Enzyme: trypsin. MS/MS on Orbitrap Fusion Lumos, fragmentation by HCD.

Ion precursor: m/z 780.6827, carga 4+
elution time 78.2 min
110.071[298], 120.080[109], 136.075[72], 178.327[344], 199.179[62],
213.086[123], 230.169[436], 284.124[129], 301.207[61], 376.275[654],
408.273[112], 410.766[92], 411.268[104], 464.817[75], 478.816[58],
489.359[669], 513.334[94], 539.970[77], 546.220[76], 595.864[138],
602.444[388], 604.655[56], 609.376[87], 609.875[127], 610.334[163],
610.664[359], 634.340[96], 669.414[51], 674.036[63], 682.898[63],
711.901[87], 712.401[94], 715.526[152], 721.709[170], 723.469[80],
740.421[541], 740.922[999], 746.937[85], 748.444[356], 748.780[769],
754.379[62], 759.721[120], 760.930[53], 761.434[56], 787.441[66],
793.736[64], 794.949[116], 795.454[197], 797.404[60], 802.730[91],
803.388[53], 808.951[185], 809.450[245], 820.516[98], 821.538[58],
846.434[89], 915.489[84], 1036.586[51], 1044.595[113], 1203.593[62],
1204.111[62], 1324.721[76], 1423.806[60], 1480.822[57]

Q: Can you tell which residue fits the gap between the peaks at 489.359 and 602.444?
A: Observed difference: 113.085. Matching residue: leucine or isoleucine (L/I). Residue mass: 113.084.

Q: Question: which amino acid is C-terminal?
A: Lysine (K)

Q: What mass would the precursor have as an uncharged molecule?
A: Neutral mass: 3118.702 Da; formula: (m/z − 1.00728) × 4.

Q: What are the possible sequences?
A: [TMT6plex]-ALK[TMT6plex]GQFNFDHPDAFDNELILK[TMT6plex] (0.99)

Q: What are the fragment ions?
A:
  110.071 Imm-H
  120.080 Imm-F
  230.169 cleaved tag
  284.124 int PDA
  301.207 b1
  376.275 y1
  478.816 b5 2+
  489.359 y2
  546.220 int PDAFD
  602.444 y3
  609.376 b7 2+
  609.875 b7 2+ isotope
  610.334 b12 3+
  715.526 y4
  740.421 b9 2+
  808.951 b10 2+
  809.450 b10 2+ isotope
  915.489 b20 3+

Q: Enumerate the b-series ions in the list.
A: b1, b5, b7, b9, b10, b12 and b20.

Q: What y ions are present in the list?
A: y1, y2, y3 and y4.